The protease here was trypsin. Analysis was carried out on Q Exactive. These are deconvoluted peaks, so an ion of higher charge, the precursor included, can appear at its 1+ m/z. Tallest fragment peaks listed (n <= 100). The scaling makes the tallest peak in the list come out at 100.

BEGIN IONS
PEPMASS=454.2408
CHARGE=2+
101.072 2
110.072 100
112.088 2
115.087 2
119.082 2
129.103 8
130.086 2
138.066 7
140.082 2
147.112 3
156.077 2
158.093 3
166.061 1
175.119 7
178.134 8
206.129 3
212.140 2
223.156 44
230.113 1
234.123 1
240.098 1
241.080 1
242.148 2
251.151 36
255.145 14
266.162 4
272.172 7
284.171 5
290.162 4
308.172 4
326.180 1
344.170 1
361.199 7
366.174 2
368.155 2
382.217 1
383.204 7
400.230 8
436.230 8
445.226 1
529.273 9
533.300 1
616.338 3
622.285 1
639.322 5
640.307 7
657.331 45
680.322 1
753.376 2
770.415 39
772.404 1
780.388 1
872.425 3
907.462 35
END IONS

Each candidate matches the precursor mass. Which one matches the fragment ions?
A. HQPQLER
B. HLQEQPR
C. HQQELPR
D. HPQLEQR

Option B, HLQEQPR. b and y ion matches: 2 for A, 7 for B, 3 for C and 2 for D.

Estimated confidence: near certain, 99%
Annotated peaks:
101.072: Q immonium
110.072: H immonium
112.088: R-NH3 immonium
158.093: y1-NH3+
175.119: y1+
223.156: a2+
242.148: LQ internal
251.151: b2+
255.145: y2-NH3+
272.172: y2+
361.199: b3-H2O+
382.217: y3-H2O+
383.204: y3-NH3+
400.230: y3+
529.273: y4+
639.322: y5-H2O+
640.307: y5-NH3+
657.331: y5+
770.415: y6+